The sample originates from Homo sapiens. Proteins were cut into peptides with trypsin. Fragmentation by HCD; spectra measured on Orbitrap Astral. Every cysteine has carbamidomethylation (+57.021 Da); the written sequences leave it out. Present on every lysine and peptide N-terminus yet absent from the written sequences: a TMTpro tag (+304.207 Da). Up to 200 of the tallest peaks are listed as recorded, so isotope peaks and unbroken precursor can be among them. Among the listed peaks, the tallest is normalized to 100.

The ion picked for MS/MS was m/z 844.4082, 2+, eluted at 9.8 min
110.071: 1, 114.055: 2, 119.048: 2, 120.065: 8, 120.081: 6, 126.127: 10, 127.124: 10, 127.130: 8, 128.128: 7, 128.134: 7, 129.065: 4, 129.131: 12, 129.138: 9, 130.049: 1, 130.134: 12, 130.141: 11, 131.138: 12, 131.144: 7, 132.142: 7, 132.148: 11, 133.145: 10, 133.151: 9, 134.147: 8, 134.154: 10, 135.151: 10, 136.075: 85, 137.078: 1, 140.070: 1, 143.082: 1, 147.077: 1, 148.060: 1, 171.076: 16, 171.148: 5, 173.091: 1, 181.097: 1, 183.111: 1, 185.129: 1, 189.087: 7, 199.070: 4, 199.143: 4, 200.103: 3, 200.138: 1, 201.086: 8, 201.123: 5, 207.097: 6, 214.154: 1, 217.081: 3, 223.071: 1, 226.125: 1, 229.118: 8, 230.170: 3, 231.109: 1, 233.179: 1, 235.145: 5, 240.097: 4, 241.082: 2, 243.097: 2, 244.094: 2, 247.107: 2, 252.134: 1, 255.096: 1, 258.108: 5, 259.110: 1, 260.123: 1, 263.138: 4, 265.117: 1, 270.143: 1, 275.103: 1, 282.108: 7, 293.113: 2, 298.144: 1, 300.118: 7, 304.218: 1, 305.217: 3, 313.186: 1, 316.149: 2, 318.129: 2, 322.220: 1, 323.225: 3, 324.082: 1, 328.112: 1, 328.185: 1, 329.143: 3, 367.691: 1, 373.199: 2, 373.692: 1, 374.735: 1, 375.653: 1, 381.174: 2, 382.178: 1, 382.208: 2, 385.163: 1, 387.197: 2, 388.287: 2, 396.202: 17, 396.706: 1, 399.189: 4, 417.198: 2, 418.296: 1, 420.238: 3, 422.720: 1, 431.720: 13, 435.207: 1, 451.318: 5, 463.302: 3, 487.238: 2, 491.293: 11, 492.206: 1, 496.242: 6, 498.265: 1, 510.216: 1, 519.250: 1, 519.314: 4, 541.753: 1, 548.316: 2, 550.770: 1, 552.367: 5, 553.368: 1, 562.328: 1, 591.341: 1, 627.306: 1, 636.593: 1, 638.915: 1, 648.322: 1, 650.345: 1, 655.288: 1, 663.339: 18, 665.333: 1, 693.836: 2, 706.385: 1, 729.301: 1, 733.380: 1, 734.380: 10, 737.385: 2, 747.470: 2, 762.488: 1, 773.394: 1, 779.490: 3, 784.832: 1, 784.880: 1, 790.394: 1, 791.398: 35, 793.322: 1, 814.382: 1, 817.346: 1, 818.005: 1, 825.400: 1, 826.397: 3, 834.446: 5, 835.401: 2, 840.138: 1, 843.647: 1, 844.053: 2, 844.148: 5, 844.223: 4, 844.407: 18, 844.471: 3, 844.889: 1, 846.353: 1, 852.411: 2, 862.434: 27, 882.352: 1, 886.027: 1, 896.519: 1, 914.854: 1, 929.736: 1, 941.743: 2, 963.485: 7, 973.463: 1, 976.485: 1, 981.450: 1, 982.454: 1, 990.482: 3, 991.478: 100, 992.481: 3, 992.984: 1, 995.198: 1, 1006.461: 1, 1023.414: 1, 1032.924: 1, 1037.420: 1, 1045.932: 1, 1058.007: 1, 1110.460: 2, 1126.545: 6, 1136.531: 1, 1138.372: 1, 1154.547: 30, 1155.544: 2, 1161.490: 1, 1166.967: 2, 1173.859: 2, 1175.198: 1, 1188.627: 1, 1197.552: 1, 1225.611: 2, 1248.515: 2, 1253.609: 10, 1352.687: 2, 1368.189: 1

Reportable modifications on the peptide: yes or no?
No reportable modification.

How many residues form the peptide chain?
13 amino acid residues.

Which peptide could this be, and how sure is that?
WGDAGAEYVVEST
Reliability: almost certain

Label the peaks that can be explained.
y1	120.065
tag reporter	126.127
tag reporter	127.124
tag reporter	127.130
tag reporter	128.128
tag reporter	128.134
internal AG	129.065
tag reporter	129.131
tag reporter	129.138
tag reporter	130.134
tag reporter	130.141
tag reporter	131.138
tag reporter	131.144
tag reporter	132.142
tag reporter	132.148
tag reporter	133.145
tag reporter	133.151
tag reporter	134.147
tag reporter	134.154
tag reporter	135.151
imm Y	136.075
imm Y 13C	137.078
internal VV-CO	171.148
internal AE-CO	173.091
y2-H2O	189.087
internal ES-H2O	199.070
internal VV	199.143
internal AGA	200.103
internal AE	201.086
internal VE-CO	201.123
y2	207.097
internal ES	217.081
internal VE	229.118
internal YV-CO	235.145
internal GAE-H2O	240.097
internal GDA	244.094
internal GAE	258.108
internal GAE 13C	259.110
internal YV	263.138
internal EY-CO	265.117
internal EY-H2O	275.103
internal EY	293.113
internal VES	316.149
y3-H2O	318.129
internal VVE	328.185
internal AGAE	329.143
y4-H2O	417.198
y4	435.207
a1	463.302
b1	491.293
b2	548.316
b3	663.339
a4	706.385
b4	734.380
b5-H2O	773.394
b5	791.398
a6	834.446
precursor-H2O++	835.401
precursor++	844.407
b6	862.434
a7	963.485
b7-H2O	973.463
b7	991.478
b7 13C	992.481
a8	1126.545
b8-H2O	1136.531
b8	1154.547
b8 13C	1155.544
a9	1225.611
b9	1253.609
b10	1352.687

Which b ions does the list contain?
b1, b2, b3, b4, b5, b6, b7, b8, b9 and b10.

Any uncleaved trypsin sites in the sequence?
There are none.

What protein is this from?
Glyceraldehyde-3-phosphate dehydrogenase (GAPDH, P04406), residues 87 to 99.

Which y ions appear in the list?
y1, y2 and y4.